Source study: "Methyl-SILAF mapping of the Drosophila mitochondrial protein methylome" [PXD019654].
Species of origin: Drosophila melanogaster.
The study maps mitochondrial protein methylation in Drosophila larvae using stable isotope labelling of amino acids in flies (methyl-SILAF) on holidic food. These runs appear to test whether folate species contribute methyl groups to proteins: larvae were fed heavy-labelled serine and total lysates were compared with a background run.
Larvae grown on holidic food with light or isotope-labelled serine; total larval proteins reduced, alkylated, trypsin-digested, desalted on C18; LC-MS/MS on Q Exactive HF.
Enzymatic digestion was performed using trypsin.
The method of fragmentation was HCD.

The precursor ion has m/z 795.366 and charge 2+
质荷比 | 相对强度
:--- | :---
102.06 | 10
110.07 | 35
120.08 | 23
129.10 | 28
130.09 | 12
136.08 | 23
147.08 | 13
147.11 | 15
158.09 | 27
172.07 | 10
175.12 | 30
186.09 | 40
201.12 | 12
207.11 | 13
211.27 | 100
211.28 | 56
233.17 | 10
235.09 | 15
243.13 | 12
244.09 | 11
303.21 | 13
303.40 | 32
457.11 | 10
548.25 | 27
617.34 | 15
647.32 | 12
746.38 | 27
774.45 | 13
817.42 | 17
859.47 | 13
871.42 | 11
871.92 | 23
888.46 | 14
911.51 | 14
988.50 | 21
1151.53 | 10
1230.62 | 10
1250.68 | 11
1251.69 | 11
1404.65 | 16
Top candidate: NAGTDNEAAVVHGSFT [90%]
Monoisotopic mass: 1588.7118 Da | Explained intensity: 30% | Bond coverage: 6 of 15 | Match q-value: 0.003 | Cleavage: one end was not made by the enzyme | Stretches of unproven order: N1-A2, G3-E7, H12-T16
Marked peaks: 186.09 b2; 110.07 Imm-H; 746.38 y7; 548.25 y5; 158.09 a2; 120.08 Imm-F; 817.42 y8; 1404.65 y14; 888.46 y9; 647.32 y6; 102.06 y1-H2O